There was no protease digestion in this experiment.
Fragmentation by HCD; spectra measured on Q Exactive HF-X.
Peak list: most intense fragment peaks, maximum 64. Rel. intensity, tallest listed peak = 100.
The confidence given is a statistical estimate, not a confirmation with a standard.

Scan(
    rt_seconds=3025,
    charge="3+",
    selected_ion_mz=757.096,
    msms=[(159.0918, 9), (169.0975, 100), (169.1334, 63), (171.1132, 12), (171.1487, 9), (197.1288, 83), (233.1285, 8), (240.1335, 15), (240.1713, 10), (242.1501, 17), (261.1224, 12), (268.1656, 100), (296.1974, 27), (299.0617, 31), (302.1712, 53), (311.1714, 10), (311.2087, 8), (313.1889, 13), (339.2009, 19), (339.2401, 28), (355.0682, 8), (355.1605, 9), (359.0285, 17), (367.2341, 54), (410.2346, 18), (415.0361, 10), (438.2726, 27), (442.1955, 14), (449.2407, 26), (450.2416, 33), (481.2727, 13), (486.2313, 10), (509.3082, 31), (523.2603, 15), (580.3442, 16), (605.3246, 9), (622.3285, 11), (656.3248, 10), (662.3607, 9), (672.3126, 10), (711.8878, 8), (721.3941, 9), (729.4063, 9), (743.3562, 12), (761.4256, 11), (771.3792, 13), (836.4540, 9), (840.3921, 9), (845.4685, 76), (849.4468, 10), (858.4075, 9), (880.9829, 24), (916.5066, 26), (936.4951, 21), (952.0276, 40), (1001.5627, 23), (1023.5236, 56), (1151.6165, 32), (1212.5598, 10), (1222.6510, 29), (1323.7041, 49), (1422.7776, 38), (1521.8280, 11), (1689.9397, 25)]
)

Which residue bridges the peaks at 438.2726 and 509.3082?
Difference 71.0356, in line with alanine (A) (residue mass 71.0371).

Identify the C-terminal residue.
The residue is tyrosine (Y).

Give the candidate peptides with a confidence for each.
APVVAAAPAVVTAKSSQVVARNY 99%

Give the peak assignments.
268.1656 b3 | 169.0975 b2 | 197.1288 int. PV | 845.4685 y16^2 | 169.1334 int. PV-CO | 1023.5236 y9 | 367.2341 b4 | 1323.7041 y12 | 952.0276 y19^2 | 1422.7776 y13 | 1151.6165 y10 | 509.3082 b6 | 1222.6510 y11 | 339.2401 a4 | 296.1974 int. PVV | 438.2726 b5 | 916.5066 y18^2 | 1689.9397 y16 | 880.9829 y17^2 | 1001.5627 y20^2 | 936.4951 y8 | 339.2009 int. APAV | 242.1501 int. VAA | 580.3442 b7 | 523.2603 y4 | 240.1335 int. AAP | 313.1889 int. VAAA | 171.1132 int. VA | 1521.8280 y14 | 622.3285 y5 | 761.4256 y14^2 | 849.4468 y7 | 311.1714 int. AAAP | 240.1713 a3 | 662.3607 y12^2 | 836.4540 y16-H2O^2 | 721.3941 y6 | 711.8878 y13^2

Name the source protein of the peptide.
Uncharacterized protein (HERILL_LOCUS5710, A0A7R8YUF8), residues 63 to 85.

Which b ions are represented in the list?
b2, b3, b4, b5, b6 and b7.